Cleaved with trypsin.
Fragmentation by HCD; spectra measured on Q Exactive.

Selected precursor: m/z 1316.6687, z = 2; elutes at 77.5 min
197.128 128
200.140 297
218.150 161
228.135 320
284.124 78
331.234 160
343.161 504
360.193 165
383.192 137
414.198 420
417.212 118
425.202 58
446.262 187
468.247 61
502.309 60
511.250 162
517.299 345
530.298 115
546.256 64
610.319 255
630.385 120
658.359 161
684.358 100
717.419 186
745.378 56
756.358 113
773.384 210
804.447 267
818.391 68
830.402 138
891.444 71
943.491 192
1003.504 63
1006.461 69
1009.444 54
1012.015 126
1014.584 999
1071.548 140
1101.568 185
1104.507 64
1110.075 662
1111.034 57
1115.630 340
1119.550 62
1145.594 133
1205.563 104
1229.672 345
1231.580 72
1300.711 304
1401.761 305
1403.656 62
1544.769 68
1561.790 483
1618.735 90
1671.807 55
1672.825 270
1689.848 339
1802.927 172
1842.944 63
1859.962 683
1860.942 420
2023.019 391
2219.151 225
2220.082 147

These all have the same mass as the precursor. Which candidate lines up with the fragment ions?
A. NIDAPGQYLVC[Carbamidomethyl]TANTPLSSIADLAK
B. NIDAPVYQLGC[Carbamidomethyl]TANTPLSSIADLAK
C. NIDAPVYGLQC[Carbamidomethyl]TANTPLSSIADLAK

NIDAPVYGLQC[Carbamidomethyl]TANTPLSSIADLAK, choice C.

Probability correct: 0.99
Labelled peaks: 197.128 is internal PV, 200.140 is a2, 218.150 is y2, 228.135 is b2, 284.124 is internal DAP, 331.234 is y3, 343.161 is b3, 360.193 is internal PVY, 383.192 is internal DAPV, 414.198 is b4, 417.212 is internal PVYG, 446.262 is y4, 511.250 is b5, 517.299 is y5, 530.298 is internal PVYGL, 610.319 is b6, 630.385 is y6, 658.359 is internal PVYGLQ, 717.419 is y7, 756.358 is b7-NH3, 773.384 is b7, 804.447 is y8, 830.402 is b8, 943.491 is b9, 1003.504 is y19-NH3 2+, 1012.015 is y19 2+, 1014.584 is y10, 1071.548 is b10, 1101.568 is y21-NH3 2+, 1110.075 is y21 2+, 1115.630 is y11, 1145.594 is y22 2+, 1229.672 is y12, 1231.580 is b11, 1300.711 is y13, 1401.761 is y14, 1403.656 is b13, 1544.769 is y15-NH3, 1561.790 is y15, 1672.825 is y16-NH3, 1689.848 is y16, 1802.927 is y17, 1842.944 is y18-NH3, 1859.962 is y18, 2023.019 is y19, 2219.151 is y21